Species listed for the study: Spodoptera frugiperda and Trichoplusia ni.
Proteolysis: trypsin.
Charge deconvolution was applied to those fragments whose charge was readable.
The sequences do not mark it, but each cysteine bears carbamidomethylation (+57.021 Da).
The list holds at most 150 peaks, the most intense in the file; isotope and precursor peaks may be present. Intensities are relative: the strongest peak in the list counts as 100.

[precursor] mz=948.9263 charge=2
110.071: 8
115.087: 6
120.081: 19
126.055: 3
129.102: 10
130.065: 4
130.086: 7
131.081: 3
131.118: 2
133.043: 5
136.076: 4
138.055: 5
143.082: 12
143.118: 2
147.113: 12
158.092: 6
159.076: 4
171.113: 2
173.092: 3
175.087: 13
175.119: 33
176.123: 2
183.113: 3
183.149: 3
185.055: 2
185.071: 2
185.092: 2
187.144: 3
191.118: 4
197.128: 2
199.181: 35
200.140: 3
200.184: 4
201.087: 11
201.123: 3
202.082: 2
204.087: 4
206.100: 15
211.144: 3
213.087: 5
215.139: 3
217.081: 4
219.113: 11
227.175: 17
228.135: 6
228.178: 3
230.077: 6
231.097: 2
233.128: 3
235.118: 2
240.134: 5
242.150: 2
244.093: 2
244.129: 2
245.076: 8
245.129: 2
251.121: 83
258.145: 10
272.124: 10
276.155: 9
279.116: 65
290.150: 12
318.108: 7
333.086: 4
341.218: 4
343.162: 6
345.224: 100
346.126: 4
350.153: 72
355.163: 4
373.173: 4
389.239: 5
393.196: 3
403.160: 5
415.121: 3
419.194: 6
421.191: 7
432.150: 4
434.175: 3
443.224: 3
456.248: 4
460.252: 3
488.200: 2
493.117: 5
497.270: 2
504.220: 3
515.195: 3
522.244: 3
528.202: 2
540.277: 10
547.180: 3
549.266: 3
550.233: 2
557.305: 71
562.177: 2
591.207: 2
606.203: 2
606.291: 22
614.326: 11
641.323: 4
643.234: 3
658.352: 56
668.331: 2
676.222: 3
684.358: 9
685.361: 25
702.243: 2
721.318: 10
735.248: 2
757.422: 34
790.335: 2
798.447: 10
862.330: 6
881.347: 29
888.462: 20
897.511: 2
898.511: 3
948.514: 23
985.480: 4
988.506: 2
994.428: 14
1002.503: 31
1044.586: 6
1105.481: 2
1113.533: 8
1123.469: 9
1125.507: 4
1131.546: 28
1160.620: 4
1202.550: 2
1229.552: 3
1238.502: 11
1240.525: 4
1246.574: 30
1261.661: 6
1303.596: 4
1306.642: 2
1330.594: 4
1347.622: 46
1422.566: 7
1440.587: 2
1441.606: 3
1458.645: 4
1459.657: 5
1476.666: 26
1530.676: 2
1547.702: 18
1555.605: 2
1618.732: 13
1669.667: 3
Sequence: MFAAETDENMVTPDGLR
Posterior probability: 0.99
Competing matches: none found
Modifications: none | Elemental formula: C79H125N21O29S2 | Monoisotopic mass: 1895.8393 Da | Explained intensity: 62% | Bond coverage: 14 of 16 | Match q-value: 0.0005 | Observed mass: 1895.838 Da
Explained peaks: y3+ 345.224, a2+ 251.121, b3+ 350.153, y5+ 557.305, b2+ 279.116, y6+ 658.352, y12+ 1347.622, y7+ 757.422, y1+ 175.119, y9+ 1002.503, y11+ 1246.574, y10+ 1131.546, y13+ 1476.666, y8+ 888.462, imm F 120.081, y14+ 1547.702, y15+ 1618.732, FAA internal 290.150, AA internal 143.082, FA internal 219.113, AE internal 201.087, AAE internal 272.124, y5-NH3+ 540.277, y10-H2O+ 1113.533, DE internal 245.076, b4+ 421.191, AA-CO internal 115.087, FAAE internal 419.194, y1-NH3+ 158.092, PD internal 213.087, y13-H2O+ 13C 1459.657, TD internal 217.081, y6-NH3+ 641.323, ETD internal 346.126, FA-CO internal 191.118, y13-H2O+ 1458.645, y12-NH3+ 1330.594, y9-NH3+ 985.480, AAET internal 373.173, y4+ 460.252, VT-H2O internal 183.113, a4+ 393.196, y4-NH3+ 443.224, VT internal 201.123, AE-CO internal 173.092, y11-NH3+ 1229.552, GL-CO internal 143.118, PD-CO internal 185.092, EN internal 244.093, ET internal 231.097, y14-NH3+ 1530.676, y1+ 13C 176.123, b5+ 550.233, GL internal 171.113